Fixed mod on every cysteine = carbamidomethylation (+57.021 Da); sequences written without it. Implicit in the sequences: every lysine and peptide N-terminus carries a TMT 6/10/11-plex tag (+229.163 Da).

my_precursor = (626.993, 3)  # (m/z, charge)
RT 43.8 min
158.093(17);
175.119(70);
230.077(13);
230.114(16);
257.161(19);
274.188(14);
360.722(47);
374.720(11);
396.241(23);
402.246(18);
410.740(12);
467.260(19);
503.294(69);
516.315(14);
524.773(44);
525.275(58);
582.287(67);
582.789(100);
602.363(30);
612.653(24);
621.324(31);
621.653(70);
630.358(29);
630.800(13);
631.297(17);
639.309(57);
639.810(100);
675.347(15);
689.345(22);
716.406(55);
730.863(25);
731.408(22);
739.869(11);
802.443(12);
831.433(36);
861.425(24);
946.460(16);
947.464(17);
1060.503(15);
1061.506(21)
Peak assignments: y1 175.119 | y2 274.188 | y3 402.246 | y4 503.294 | y5 602.363 | y6 716.406 | y7 831.433 | y8 946.460 | y9 1060.503 | b4²⁺ 374.720 | b6²⁺ 467.260 | b7²⁺ 524.773 | b8²⁺ 582.287 | b9²⁺ 639.309 | y1-NH3 158.093 | y2-NH3 257.161 | b2-NH3 516.315 | b3-NH3 630.358 | b4-NH3 731.408 | b5-NH3 802.443 | b9-NH3²⁺ 630.800 | parent-NH3³⁺ 621.324 | int(ND) 230.077 | int(TQ) 230.114 | b9-NH3²⁺ iso1 631.297 | y8 iso1 947.464
Possible sequences:
1. RFNTANDDNVTQVR (prob. 99%)
Chemical formula: C75[13C]4H128N25[15N]O27; Calculated monoisotopic mass: 1877.9547 Da; Bonds covered: 10 of 13; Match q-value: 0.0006; Source protein: Catalase (CAT, P04040); Observed mass: 1877.957 Da; Order taken from the database: R1-T4

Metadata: Sample: Homo sapiens. Micro-dissected arteriolar rings lysed in urea/thiourea/CHAPS buffer, FASP tryptic digestion, TMT 10-plex labelling, pooled, high-pH reverse-phase offline fractionation, low-pH nano-LC-MS/MS with data-dependent top-15 HCD on Orbitrap. The proteins underwent trypsin digestion. For these measurements the instrument was Q Exactive and fragmentation was done by HCD.